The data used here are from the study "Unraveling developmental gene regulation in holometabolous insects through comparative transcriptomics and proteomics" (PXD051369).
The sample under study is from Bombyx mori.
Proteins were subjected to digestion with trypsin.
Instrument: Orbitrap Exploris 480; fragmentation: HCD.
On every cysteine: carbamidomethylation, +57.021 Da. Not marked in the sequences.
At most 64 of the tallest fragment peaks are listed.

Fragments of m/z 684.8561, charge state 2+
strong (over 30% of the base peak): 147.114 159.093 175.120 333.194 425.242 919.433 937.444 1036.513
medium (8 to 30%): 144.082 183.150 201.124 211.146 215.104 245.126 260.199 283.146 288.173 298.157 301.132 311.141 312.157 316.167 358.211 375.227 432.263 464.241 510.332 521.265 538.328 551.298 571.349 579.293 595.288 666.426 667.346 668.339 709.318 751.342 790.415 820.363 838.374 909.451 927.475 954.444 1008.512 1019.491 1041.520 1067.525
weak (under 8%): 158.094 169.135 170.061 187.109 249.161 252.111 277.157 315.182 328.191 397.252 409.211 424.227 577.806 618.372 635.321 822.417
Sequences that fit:
1. VDINHGDSVVWK - firm, 99%
Elemental formula: C61H93N17O19 | Precursor mass error: +10.4 ppm | Intensity explained: 55% | Backbone bonds with an ion: 10 of 11 | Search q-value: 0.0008 | Observed mass: 1367.698 Da
Assignments: 147.114 -> y1, 159.093 -> immonium W, 187.109 -> a2, 215.104 -> b2, 252.111 -> internal NH, 315.182 -> y2-H2O, 316.167 -> y2-NH3, 328.191 -> b3, 333.194 -> y2, 432.263 -> y3, 464.241 -> y8 2+, 521.265 -> y9 2+, 551.298 -> a5, 577.806 -> y10 2+, 579.293 -> b5, 618.372 -> y5, 635.321 -> y11 2+, 751.342 -> b7, 790.415 -> y7, 820.363 -> b8-H2O, 838.374 -> b8, 909.451 -> a9, 919.433 -> b9-H2O, 927.475 -> y8, 937.444 -> b9, 1008.512 -> a10, 1019.491 -> b10-NH3, 1036.513 -> b10, 1041.520 -> y9